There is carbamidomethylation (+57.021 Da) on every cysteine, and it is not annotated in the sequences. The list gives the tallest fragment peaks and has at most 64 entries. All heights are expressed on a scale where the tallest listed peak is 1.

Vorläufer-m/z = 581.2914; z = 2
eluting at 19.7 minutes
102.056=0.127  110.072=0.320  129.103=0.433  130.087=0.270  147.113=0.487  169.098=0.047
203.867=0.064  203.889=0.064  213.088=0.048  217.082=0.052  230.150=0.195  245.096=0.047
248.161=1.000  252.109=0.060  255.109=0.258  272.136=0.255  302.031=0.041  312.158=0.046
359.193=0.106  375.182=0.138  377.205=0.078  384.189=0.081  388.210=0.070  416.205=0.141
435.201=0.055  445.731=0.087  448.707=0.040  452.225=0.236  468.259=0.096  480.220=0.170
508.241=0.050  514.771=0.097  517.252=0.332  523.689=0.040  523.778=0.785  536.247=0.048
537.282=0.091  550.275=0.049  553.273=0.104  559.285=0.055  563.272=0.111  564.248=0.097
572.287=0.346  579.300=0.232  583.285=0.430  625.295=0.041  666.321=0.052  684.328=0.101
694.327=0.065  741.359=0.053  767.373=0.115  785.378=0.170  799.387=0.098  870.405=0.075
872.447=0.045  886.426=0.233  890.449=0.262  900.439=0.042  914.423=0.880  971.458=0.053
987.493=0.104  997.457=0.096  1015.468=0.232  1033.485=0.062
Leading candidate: DRPVDTTETK, probability 99%
Modified residues: none
Precursor mass error: +0.8 ppm
Share of listed intensity explained: 72%
Backbone bonds with an ion: 8 of 9
Protein's organism: Homo sapiens
Observed mass: 1160.568 Da
Termini: one end was not made by the enzyme
Matched peaks: 102.056 imm. E, 129.103 y1-H2O+, 130.087 y1-NH3+, 147.113 y1+, 217.082 internal DT, 230.150 y2-H2O+, 248.161 y2+, 255.109 b2-NH3+, 272.136 b2+, 312.158 internal PVD, 359.193 y3-H2O+, 377.205 y3+, 384.189 b7-H2O++, 445.731 y8++, 448.707 b8-H2O++, 468.259 b4+, 508.241 b9++, 514.771 y9-H2O++, 523.778 y9++, 572.287 precursor-H2O++, 579.300 y5+, 583.285 b5+, 666.321 b6-H2O+, 684.328 b6+, 694.327 y6+, 767.373 b7-H2O+, 785.378 b7+, 886.426 a8+, 890.449 y8+, 914.423 b8+, 997.457 b9-H2O+, 1015.468 b9+

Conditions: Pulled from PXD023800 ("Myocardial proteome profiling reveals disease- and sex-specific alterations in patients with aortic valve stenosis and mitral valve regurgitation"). Taxonomy: Homo sapiens. Left ventricular myocardial biopsies from patients with aortic valve stenosis, mitral valve regurgitation and healthy donor hearts were profiled by label-free proteomics to find disease- and sex-specific protein changes. Individual samples were measured on an Orbitrap Fusion, and a pooled reference peptide mix from all groups was measured on a Q Exactive HF-X. Sample conditions: run type: pooled QC; method: Q Exactive HF-X, label-free data-dependent acquisition, unfractionated. The proteins had been digested by trypsin. Fragment ions were generated by HCD.